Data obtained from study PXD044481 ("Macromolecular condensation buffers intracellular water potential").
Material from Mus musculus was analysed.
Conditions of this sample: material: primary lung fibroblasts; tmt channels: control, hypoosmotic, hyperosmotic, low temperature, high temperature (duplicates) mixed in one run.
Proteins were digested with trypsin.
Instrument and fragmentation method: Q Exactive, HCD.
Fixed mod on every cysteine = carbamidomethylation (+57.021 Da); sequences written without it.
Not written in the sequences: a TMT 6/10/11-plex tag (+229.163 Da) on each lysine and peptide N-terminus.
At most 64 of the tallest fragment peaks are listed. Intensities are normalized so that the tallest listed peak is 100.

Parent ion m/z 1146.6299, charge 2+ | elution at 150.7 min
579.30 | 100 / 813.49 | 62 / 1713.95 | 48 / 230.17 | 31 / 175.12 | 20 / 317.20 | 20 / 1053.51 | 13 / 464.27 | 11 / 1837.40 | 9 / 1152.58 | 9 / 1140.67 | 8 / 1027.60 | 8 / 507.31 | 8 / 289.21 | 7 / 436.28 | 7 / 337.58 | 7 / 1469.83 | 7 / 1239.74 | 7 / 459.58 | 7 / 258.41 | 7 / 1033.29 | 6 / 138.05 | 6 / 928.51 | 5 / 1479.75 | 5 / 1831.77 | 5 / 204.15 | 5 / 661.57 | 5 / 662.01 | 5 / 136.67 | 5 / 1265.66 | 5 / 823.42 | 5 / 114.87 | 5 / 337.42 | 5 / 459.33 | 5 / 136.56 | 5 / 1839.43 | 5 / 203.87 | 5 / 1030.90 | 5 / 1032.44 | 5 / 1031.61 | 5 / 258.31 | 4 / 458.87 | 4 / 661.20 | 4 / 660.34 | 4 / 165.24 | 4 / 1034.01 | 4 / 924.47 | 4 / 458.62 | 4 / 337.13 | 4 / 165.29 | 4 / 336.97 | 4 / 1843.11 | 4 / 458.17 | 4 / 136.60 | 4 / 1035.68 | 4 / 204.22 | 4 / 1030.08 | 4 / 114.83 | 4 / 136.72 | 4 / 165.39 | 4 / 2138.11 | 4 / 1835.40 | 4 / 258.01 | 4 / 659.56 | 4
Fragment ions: b3 579.30, y8 813.49, y16 1713.95, cleaved tag 230.17, y1 175.12, b1 317.20, b7 1053.51, b2 464.27, b8 1152.58, y11 1140.67, y10 1027.60, a1 289.21, a2 436.28, y14 1469.83, y12 1239.74, y9 928.51, b11 1479.75, b9 1265.66, b5 823.42, b6 924.47
Sequence: SFDPFTEVIVDGIVANALR
Estimated probability: 99%
Chemical formula: C102[13C]4H167N24[15N]O31 | Calculated monoisotopic mass: 2291.2364 Da | Cleavages seen: 11 of 18 | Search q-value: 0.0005 | Species: Mus musculus | Neutral mass: 2291.245 Da